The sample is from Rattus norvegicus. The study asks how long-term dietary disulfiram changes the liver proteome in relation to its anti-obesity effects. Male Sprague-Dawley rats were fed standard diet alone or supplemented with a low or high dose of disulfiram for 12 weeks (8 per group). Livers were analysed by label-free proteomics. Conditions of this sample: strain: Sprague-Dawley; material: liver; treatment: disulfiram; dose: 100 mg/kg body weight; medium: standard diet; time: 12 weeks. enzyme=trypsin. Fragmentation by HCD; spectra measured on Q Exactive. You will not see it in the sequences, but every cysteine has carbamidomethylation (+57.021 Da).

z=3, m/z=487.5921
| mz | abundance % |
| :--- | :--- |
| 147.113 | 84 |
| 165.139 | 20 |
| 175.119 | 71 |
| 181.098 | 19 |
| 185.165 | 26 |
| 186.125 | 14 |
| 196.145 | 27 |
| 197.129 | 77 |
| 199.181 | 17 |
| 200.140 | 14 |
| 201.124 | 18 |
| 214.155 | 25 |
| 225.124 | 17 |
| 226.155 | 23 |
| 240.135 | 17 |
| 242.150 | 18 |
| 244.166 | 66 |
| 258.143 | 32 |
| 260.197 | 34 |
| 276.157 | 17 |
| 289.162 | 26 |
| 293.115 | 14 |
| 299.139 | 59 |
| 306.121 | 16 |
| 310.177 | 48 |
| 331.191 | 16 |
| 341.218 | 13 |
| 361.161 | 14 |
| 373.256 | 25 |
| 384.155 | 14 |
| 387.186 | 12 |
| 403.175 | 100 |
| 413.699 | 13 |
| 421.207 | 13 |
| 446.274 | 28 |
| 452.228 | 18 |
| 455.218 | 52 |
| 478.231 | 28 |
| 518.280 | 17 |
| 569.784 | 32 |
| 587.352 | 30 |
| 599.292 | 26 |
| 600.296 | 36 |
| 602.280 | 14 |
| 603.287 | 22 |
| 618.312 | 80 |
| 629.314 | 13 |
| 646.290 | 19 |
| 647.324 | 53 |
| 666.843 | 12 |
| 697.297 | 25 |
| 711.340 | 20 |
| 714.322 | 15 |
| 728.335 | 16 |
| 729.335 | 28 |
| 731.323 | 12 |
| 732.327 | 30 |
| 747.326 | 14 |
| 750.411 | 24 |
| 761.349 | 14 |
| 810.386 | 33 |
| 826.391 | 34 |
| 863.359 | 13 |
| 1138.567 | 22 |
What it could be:
1. KPPPD[Dehydrated]GHYVDVVR (0.85)
2. other (0.15)
Mods: dehydration on D5; Elemental formula: C67H101N19O18; Precursor error: -1.9 ppm; Intensity explained: 18%; Bond coverage: 7 of 12; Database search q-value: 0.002; Order not fixed by the main ion series: P4-H7, V9-D10
Annotated peaks: y1 at 175.119 | b2 at 226.155 | y3 at 373.256 | y10^2+ at 569.784 | y5 at 587.352 | y11^2+ at 618.312 | y12^2+ at 666.843 | y6 at 750.411 | y10 at 1138.567